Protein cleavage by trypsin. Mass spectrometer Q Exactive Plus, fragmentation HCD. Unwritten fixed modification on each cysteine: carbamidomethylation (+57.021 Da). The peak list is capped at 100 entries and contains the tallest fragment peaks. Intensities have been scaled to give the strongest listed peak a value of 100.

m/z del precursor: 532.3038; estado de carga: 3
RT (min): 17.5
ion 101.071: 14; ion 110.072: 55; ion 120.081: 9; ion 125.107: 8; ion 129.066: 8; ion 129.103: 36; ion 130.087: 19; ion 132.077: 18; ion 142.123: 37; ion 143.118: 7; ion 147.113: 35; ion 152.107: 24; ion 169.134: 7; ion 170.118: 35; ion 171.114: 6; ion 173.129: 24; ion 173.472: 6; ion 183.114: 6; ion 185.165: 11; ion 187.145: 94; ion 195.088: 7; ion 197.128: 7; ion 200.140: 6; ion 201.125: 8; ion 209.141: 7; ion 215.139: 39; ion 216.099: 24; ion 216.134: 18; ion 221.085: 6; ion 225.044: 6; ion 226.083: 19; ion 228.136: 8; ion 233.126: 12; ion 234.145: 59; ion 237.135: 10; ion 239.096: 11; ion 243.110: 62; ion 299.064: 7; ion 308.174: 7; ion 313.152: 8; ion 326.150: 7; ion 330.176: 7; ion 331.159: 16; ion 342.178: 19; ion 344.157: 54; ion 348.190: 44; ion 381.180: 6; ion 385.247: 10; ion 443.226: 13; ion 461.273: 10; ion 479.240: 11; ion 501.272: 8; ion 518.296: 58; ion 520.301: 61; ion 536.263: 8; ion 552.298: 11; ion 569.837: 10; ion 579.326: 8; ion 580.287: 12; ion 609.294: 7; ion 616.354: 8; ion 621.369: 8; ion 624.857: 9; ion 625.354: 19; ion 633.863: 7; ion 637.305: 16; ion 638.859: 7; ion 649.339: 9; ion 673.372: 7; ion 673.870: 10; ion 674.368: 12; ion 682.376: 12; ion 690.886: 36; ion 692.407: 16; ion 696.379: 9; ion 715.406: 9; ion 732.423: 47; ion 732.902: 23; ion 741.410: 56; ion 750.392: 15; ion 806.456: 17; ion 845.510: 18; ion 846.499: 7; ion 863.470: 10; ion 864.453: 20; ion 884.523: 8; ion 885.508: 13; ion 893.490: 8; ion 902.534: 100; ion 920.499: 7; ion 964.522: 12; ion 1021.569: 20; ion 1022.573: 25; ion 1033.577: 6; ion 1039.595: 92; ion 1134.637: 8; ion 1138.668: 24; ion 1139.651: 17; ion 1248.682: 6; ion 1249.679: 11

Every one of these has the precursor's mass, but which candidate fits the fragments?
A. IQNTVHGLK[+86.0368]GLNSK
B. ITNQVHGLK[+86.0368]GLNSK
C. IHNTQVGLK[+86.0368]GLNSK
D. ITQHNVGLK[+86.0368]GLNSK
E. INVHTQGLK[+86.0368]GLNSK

B, which is ITNQVHGLK[+86.0368]GLNSK.

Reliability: strong
Fragment assignments:
mz,ion
101.071,Imm-Q
110.072,Imm-H
129.103,y1-H2O+
130.087,y1-NH3+
143.118,internal-GL-CO
147.113,y1+
171.114,internal-GL
187.145,a2+
195.088,internal-HG
197.128,b2-H2O+
200.140,internal-QV-CO
209.141,internal-VH-CO
215.139,b2+
216.099,internal-TN
216.134,y2-H2O+
228.136,internal-QV
234.145,y2+
237.135,internal-VH
243.110,internal-NQ
308.174,internal-HGL
330.176,y3-H2O+
331.159,y3-NH3+
342.178,internal-NQV
344.157,internal-TNQ
348.190,y3+
385.247,internal-GLK[+86.0368]
443.226,internal-TNQV
461.273,y4+
479.240,internal-NQVH
501.272,y5-NH3+
518.296,y5+
520.301,y9++
569.837,y10++
624.857,y11-H2O++
625.354,y11-NH3++
633.863,y11++
682.376,y12-NH3++
690.886,y12++
715.406,y6-NH3+
732.423,y6+
732.902,y13-NH3++
741.410,y13++
750.392,b7+
845.510,y7+
863.470,b8+
884.523,y8-H2O+
885.508,y8-NH3+
902.534,y8+
1022.573,y9-NH3+
1039.595,y9+
1134.637,b10+
1138.668,y10+